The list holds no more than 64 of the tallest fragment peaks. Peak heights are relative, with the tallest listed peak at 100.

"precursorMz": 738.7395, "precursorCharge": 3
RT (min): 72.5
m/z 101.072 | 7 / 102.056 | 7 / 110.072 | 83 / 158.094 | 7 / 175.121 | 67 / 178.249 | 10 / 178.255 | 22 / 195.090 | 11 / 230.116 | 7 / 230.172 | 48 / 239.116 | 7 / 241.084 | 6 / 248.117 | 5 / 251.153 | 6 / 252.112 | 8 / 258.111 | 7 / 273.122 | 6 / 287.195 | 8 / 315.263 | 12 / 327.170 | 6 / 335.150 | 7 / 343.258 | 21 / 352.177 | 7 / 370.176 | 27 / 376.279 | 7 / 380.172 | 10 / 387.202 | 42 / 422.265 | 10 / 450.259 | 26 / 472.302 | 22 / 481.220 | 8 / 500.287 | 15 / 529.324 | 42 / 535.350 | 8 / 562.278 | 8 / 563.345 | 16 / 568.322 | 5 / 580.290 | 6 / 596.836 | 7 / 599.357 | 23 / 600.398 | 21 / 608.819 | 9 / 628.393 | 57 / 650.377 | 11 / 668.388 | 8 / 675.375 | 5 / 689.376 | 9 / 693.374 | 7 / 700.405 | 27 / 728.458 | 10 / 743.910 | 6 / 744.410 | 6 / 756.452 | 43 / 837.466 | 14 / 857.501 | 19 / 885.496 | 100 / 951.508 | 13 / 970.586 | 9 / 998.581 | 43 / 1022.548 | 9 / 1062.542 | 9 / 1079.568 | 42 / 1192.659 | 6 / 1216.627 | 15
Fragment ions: y1 = 175.121, y3 = 387.202, y4 = 500.287, y5 = 599.357, y6 = 700.405, y7 = 837.466, y8 = 951.508, y9 = 1022.548, y10 = 1079.568, y11 = 1216.627, y11^2 = 608.819, b1 = 343.258, b2 = 472.302, b3 = 529.324, b4 = 628.393, b5 = 756.452, b6 = 885.496, b7 = 998.581, b8^2 = 568.322, b9 = 1192.659, b9^2 = 596.836, b11^2 = 689.376, y1-17 = 158.094, y2-17 = 273.122, y3-17 = 370.176, y10-17 = 1062.542, a1 = 315.263, a4 = 600.398, a5 = 728.458, a6 = 857.501, a7 = 970.586, int(HG) = 195.090, int(QE-28) = 230.116, int(HT) = 239.116, int(LH) = 251.153, int(NH) = 252.112, int(QE) = 258.111, int(HGAN) = 380.172, imm Q = 101.072, imm E = 102.056, imm H = 110.072, intact tag = 230.172
Top hit: (+229.16)-IEGVQELHGANHTVIPDR
How sure: high
PTMs: a TMT 6/10/11-plex tag on the N-terminus | Molecular formula: C93[13C]4H157N28[15N]O30 | Calculated monoisotopic mass: 2213.1756 Da | Error: +9.5 ppm | Intensity explained: 82% | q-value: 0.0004 | From protein: UDP-N-acetylglucosamine 1-carboxyvinyltransferase (murA, B8FZ31) | Taxon: Desulfitobacterium hafniense | Order not shown by the fragments: P16-D17

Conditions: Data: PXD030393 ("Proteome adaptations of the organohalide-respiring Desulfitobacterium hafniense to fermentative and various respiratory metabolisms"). The sample material stems from Desulfitobacterium hafniense DCB-2. The sample: strain: DCB-2; material: cells; extract: OFF-Gel peptide fraction; fraction: 04. Protease: trypsin. Fragmentation was carried out by HCD, with Orbitrap Fusion Lumos as the instrument.